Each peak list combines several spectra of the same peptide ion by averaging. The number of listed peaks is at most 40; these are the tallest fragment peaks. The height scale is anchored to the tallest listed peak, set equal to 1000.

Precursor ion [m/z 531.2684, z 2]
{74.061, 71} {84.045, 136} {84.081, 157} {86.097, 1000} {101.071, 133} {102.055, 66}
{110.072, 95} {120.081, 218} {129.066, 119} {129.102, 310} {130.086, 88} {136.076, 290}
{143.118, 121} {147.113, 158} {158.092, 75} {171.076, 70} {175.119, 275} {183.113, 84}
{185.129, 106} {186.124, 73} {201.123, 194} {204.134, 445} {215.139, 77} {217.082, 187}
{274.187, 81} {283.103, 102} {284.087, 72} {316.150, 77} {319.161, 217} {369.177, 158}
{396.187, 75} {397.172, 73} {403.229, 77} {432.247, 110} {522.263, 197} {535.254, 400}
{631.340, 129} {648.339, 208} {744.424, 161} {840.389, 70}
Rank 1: QGDLICLDGK
Match probability: 99%
Elemental formula: C44H76N12O16S
Monoisotopic mass: 1060.5223 Da
Share of listed intensity explained: 61%
Backbone bonds with an ion: 6 of 9
Protein's organism: Escherichia coli
Order not fixed by the main ion series: Q1-L4
Ion assignments:
  84.045 Imm-Q-NH3
  84.081 Imm-K-NH3
  86.097 Imm-L/I
  101.071 a1
  129.102 y1-H2O
  130.086 y1-NH3
  147.113 y1
  158.092 a2
  186.124 y2-H2O
  204.134 y2
  283.103 b3-H2O
  284.087 b3-NH3
  319.161 y3
  396.187 b4-H2O
  397.172 b4-NH3
  432.247 y4
  522.263 p-H2O++
  535.254 y5
  648.339 y6
  840.389 b8-H2O

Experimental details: The sample material stems from Escherichia coli. Precursors were fragmented using HCD.